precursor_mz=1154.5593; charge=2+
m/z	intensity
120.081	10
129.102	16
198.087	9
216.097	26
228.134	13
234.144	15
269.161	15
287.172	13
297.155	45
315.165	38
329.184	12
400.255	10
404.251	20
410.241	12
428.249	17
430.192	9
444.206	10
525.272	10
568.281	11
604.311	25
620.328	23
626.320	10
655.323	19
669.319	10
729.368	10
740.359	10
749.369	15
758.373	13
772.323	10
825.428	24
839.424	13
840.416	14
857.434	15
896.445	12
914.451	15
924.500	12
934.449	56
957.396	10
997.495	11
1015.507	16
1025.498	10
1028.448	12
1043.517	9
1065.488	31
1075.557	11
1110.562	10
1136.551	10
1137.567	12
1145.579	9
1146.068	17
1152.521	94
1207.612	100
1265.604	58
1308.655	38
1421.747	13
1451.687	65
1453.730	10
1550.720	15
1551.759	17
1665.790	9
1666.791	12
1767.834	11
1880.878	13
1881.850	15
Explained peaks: {"y2 +SK": 234.144, "y4 +GL": 404.251, "y6 +SE": 620.328, "y7 +E": 749.369, "y9 +GQ": 934.449, "y10 +M": 1065.488, "y11 +S": 1152.521, "y12 +L": 1265.604, "y13 +W": 1451.687, "y15 +DV": 1665.790, "y17 +NT": 1880.878, "y18++ +I": 997.495, "b3 +GAS": 216.097, "b4 +V": 315.165, "b5 +I": 428.249, "b8 +NTD": 758.373, "b9 +V": 857.434, "b10 +W": 1043.517, "y1-H2O": 129.102, "b3-H2O": 198.087, "b4-H2O": 297.155, "b5-H2O": 410.241, "b6-NH3": 525.272, "b7-NH3": 626.320, "b8-H2O": 740.359, "b9-H2O": 839.424, "b9-NH3": 840.416, "b10-H2O": 1025.498, "a4": 287.172, "a5": 400.255, "prec-NH3++": 1146.068, "internal IN": 228.134, "internal INT": 329.184, "internal NTDV": 430.192, "internal INTD": 444.206, "y15 M+1": 1666.791}
Interpretation: GASVINTDVWLSMGQESEGLSK
Est. probability: 99%
Modifications: none
Matched intensity: 62%
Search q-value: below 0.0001
Taxon: Akkermansia muciniphila
Order not shown by the fragments: G1-S3, N6-T7, G14-Q15, S17-E18, G19-L20, S21-K22

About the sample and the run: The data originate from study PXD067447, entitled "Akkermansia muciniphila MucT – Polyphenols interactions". The sample derives from Akkermansia muciniphila ATCC BAA-835. Sample details: strain: MucT (ATCC BAA-835); material: cells; medium: basal medium; treatment: vehicle control; time: 21 h. Proteins were proteolysed with trypsin. Instrument: Orbitrap Exploris 480; fragmentation: HCD.